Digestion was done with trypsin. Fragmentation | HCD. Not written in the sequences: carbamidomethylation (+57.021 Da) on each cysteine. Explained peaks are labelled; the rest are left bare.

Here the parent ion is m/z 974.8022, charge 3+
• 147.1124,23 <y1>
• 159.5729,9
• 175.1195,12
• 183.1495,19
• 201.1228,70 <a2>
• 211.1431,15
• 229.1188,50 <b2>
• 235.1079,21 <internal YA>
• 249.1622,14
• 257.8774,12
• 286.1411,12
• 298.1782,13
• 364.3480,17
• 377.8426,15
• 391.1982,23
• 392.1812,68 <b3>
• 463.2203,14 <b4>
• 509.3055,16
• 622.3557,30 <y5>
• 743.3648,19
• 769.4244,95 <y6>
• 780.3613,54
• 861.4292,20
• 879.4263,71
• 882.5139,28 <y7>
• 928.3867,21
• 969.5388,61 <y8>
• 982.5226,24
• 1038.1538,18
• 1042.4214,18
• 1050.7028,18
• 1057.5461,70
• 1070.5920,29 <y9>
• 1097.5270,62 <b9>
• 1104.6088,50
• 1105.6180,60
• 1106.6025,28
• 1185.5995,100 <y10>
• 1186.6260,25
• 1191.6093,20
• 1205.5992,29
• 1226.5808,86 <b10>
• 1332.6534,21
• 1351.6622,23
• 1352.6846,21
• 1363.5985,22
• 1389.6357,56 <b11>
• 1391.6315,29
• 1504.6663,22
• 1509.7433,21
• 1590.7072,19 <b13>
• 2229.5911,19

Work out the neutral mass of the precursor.
Computed: 2921.385 Da. Method: (m/z − 1.00728) × 3.

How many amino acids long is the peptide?
A total of 24 residues.

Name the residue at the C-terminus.
Lysine, K.

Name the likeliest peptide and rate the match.
DLYALSRYDEYNSFDTSIFNFTLK
Reliability: 99%

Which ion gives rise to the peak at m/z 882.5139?
You are looking at y7 at m/z 882.5139, which corresponds to the last 7 residues (IFNFTLK), charge 1+.

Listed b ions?
b2, b3, b4, b9, b10, b11 and b13.

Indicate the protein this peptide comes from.
Methylisocitrate lyase (AZI87_00280, A0A161PRF5, Bdellovibrio bacteriovorus), residues 276 to 299 (other genes whose proteins hold it: 2).

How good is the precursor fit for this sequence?
Using the theoretical m/z of 974.7993, one obtains an error of +3.0 ppm.